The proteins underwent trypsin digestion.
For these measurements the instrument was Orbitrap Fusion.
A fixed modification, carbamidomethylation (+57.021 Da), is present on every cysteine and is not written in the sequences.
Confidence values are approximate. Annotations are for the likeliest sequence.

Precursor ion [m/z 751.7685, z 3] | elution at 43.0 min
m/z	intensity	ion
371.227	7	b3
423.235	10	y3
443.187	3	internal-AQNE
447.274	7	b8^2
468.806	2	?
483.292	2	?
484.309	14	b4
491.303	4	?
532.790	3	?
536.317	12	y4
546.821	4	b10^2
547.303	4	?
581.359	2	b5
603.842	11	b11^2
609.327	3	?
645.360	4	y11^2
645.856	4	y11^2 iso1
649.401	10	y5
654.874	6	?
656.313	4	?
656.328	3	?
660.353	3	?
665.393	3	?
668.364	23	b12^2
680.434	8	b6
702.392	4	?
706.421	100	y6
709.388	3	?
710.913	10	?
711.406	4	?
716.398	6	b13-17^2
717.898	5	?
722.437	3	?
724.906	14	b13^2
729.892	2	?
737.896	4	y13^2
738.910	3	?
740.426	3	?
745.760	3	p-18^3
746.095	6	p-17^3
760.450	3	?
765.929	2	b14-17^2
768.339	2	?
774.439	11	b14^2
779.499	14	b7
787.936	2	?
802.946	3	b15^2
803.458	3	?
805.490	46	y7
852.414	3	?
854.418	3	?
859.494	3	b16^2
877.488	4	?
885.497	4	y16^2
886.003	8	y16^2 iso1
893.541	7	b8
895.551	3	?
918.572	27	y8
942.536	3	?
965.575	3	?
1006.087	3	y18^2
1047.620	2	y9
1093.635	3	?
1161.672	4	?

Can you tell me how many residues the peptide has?
It has 20 residues.

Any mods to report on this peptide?
None to report.

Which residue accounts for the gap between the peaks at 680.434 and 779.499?
A difference of 99.065 is observed; it matches valine (V), residue mass 99.068.

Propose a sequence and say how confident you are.
IEKLPVVNAQNELVGLITFR
Reliability: 99%

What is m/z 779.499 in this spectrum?
m/z 779.499: b7, the first 7 residues (IEKLPVV), charge 1+.

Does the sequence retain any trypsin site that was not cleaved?
Missed after K3; count 1.

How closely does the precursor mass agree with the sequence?
The calculated m/z comes out at 751.7704, for an error of -2.5 ppm.

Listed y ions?
y3, y4, y5, y6, y7, y8, y9, y11, y13, y16 and y18.